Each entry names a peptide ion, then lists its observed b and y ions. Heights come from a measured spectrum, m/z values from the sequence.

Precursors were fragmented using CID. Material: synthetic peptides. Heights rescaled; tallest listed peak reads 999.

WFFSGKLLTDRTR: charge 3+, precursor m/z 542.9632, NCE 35
175.12 : 9 = y1
216.64 : 48 = y3++
274.15 : 4 = y4++
276.17 : 10 = y2
324.67 : 2 = y5++
334.15 : 100 = b2
377.19 : 2 = b6++
381.22 : 12 = y6++
432.27 : 113 = y3
437.76 : 23 = y7++
481.22 : 82 = b3
490.27 : 5 = b8++
501.81 : 16 = y8++
530.32 : 92 = y9++
547.29 : 1 = y4
568.26 : 9 = b4
573.83 : 256 = y10++
598.31 : 8 = b10++
625.28 : 7 = b5
647.37 : 999 = y11++
720.90 : 480 = y12++
726.89 : 335 = b12++
753.37 : 1 = b6
761.43 : 3 = y6
866.46 : 3 = b7
874.51 : 5 = y7
979.54 : 2 = b8
1002.61 : 1 = y8
1195.61 : 4 = b10

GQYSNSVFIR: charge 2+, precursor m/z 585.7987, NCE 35
175.12 : 78 = y1
186.09 : 203 = b2
288.20 : 156 = y2
311.19 : 1 = y5++
349.15 : 203 = b3
368.21 : 2 = y6++
435.27 : 619 = y3
436.18 : 193 = b4
493.26 : 224 = y8++
534.34 : 157 = y4
550.23 : 73 = b5
557.29 : 18 = y9++
621.37 : 205 = y5
637.26 : 87 = b6
735.41 : 233 = y6
736.33 : 209 = b7
822.45 : 604 = y7
883.39 : 65 = b8
985.51 : 999 = y8
996.48 : 240 = b9

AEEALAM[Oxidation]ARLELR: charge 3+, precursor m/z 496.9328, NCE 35
175.12 : 4 = y1
201.09 : 146 = b2
209.13 : 2 = y3++
265.67 : 1 = y4++
288.20 : 18 = y2
330.13 : 44 = b3
343.72 : 9 = y5++
379.24 : 28 = y6++
401.17 : 39 = b4
417.25 : 6 = y3
452.76 : 32 = y7++
480.23 : 34 = b9++
488.27 : 207 = y8++
514.25 : 47 = b5
530.33 : 9 = y4
536.78 : 4 = b10++
544.82 : 131 = y9++
580.33 : 291 = y10++
585.29 : 9 = b6
601.30 : 5 = b11++
644.86 : 999 = y11++
657.84 : 2 = b12++
686.43 : 3 = y5
709.38 : 14 = y12++
732.32 : 4 = b7
757.47 : 1 = y6
803.36 : 1 = b8
904.50 : 1 = y7
959.46 : 1 = b9
975.54 : 1 = y8
1088.62 : 1 = y9

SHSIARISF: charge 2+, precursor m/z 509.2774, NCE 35
166.09 : 23 = y1
213.11 : 1 = b4++
225.10 : 604 = b2
253.12 : 34 = y2
261.66 : 1 = y4++
297.17 : 1 = y5++
312.13 : 110 = b3
326.68 : 43 = b6++
366.20 : 12 = y3
383.22 : 91 = b7++
397.23 : 10 = y7++
425.21 : 26 = b4
426.74 : 311 = b8++
465.76 : 116 = y8++
496.25 : 19 = b5
522.30 : 49 = y4
593.34 : 195 = y5
652.35 : 32 = b6
706.42 : 517 = y6
765.44 : 50 = b7
793.46 : 999 = y7
852.47 : 20 = b8
930.52 : 1 = y8

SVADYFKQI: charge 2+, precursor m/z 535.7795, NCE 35
187.11 : 309 = b2
258.14 : 103 = b3
260.16 : 150 = y2
268.17 : 1 = y4++
349.70 : 10 = y5++
373.17 : 132 = b4
388.26 : 221 = y3
406.20 : 13 = b7++
407.21 : 4 = y6++
442.73 : 130 = y7++
470.23 : 531 = b8++
492.26 : 22 = y8++
536.24 : 5 = b5
683.30 : 187 = b6
698.39 : 228 = y5
811.40 : 347 = b7
813.41 : 265 = y6
884.45 : 999 = y7
939.46 : 711 = b8
983.52 : 1 = y8

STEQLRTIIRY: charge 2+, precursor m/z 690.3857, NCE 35
318.13 : 13 = b3
338.18 : 131 = y2
358.19 : 3 = b6++
411.25 : 25 = y6++
446.19 : 38 = b4
451.27 : 196 = y3
465.26 : 37 = b8++
467.80 : 46 = y7++
531.82 : 619 = y8++
559.27 : 51 = b5
564.35 : 142 = y4
596.35 : 21 = y9++
599.85 : 999 = b10++
665.40 : 356 = y5
715.37 : 101 = b6
816.42 : 69 = b7
821.50 : 16 = y6
929.51 : 233 = b8
934.58 : 22 = y7
1042.59 : 299 = b9
1062.64 : 5 = y8
1198.69 : 9 = b10

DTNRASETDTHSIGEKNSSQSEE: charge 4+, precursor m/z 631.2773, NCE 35
217.08 : 93 = b2
244.12 : 11 = b4++
277.10 : 71 = y2
323.15 : 12 = b6++
331.12 : 6 = b3
364.14 : 160 = y3
387.67 : 43 = b7++
410.18 : 8 = b11+++
438.20 : 24 = b8++
439.19 : 7 = b12+++
454.70 : 23 = y8++
476.88 : 11 = b13+++
487.23 : 3 = b4
492.19 : 88 = y4
495.71 : 30 = b9++
495.89 : 30 = b14+++
519.22 : 3 = y9++
546.23 : 49 = b10++
547.73 : 49 = y10++
558.26 : 326 = b5
579.23 : 167 = y5
583.59 : 112 = y16+++
604.28 : 208 = y11++
614.76 : 159 = b11++
619.62 : 290 = b17+++
645.30 : 37 = b6
648.63 : 170 = b18+++
655.62 : 33 = y18+++
658.28 : 23 = b12++
666.26 : 74 = y6
677.64 : 139 = b19+++
679.29 : 49 = y19+++
714.82 : 699 = b13++
716.32 : 67 = y13++
731.33 : 80 = y20+++
749.34 : 999 = b21+++
766.84 : 72 = y14++
774.34 : 148 = b7
780.30 : 394 = y7
803.02 : 30 = y22+++
807.85 : 651 = b15++
824.36 : 230 = y15++
875.39 : 44 = b8
908.40 : 29 = y8
928.92 : 19 = b17++
939.40 : 20 = y17++
972.44 : 8 = b18++
982.92 : 10 = y18++
990.41 : 24 = b9
1018.44 : 9 = y19++
1037.44 : 7 = y9
1091.46 : 1 = b10
1094.46 : 7 = y10
1096.49 : 8 = y20++
1123.50 : 7 = b21++
1153.51 : 1 = y21++
1294.58 : 4 = y12
1428.64 : 2 = b13